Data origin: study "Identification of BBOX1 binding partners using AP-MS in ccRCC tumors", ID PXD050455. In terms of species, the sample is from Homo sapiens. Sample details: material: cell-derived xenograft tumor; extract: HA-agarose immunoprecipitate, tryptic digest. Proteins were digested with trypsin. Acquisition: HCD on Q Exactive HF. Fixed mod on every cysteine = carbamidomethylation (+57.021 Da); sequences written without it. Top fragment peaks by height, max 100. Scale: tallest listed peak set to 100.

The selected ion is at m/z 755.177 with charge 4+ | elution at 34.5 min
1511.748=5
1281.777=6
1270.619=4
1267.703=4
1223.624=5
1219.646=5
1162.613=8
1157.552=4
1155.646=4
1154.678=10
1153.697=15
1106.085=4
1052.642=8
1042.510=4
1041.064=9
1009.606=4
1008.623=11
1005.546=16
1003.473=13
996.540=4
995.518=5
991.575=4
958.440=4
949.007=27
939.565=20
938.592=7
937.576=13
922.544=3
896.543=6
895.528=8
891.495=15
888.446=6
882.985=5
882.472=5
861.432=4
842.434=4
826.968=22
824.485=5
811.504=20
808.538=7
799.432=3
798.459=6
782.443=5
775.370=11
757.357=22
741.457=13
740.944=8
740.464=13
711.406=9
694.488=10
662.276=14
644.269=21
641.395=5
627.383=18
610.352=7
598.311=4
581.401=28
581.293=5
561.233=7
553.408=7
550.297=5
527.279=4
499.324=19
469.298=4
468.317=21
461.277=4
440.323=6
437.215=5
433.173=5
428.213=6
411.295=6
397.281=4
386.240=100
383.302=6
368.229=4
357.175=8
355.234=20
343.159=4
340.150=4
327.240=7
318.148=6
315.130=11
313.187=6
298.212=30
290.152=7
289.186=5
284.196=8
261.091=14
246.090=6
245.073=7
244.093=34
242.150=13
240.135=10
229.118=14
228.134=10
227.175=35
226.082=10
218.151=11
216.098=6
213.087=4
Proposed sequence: ILAIGLINEALDEGDAQKTLQALQIPAAK
Posterior probability: 99%
Runners-up: none
Calculated monoisotopic mass: 3016.6809 Da
Bonds covered: 25 of 28
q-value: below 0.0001
Protein's organism: Homo sapiens
Residues the ladder does not order: A16-Q17, A28-K29
Matched peaks:
internal NE-CO: 216.10
y2: 218.15
internal NE-H2O: 226.08
b2: 227.18
internal IN: 228.13
internal LD: 229.12
internal PAA: 240.14
internal LQ: 242.15
internal NE: 244.09
internal IGL: 284.20
y3: 289.19
b3: 298.21
internal LQA: 313.19
internal NEA: 315.13
internal LQI: 355.23
internal INE: 357.18
y4-H2O: 368.23
a4: 383.30
y4: 386.24
internal IGLI: 397.28
b4: 411.30
internal INEA: 428.21
a5: 440.32
b5: 468.32
y5: 499.32
a6: 553.41
b6: 581.40
y6-NH3: 610.35
y6: 627.38
y12++: 641.40
b7: 694.49
y7: 740.46
y14++: 740.94
y15++: 798.46
b8: 808.54
y8: 811.50
y16++: 826.97
y17-H2O++: 882.47
y17-NH3++: 882.99
y17++: 891.50
y9-NH3: 922.54
b9: 937.58
y9: 939.57
y18++: 949.01
b10-NH3: 991.58
y19-H2O++: 996.54
y19++: 1005.55
b10: 1008.62
y20++: 1041.06
y10: 1052.64
y11: 1153.70
y22++: 1162.61
y12: 1281.78